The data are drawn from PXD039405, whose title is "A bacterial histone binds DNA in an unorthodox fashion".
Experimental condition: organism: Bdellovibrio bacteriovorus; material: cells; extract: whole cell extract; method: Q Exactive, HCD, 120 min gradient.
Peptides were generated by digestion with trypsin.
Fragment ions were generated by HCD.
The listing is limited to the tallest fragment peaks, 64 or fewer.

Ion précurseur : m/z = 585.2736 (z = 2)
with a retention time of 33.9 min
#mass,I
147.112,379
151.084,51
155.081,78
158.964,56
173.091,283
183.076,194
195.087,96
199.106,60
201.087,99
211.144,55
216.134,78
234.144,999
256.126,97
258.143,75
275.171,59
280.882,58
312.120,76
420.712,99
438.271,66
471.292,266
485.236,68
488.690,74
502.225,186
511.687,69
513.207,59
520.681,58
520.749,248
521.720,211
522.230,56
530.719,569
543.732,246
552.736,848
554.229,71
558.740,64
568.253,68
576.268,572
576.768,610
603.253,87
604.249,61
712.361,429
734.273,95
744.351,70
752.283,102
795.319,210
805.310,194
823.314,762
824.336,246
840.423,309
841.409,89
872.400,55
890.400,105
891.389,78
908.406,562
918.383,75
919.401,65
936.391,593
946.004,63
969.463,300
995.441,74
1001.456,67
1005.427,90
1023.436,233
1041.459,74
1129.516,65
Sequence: unassigned
Measured neutral mass: 1168.533 Da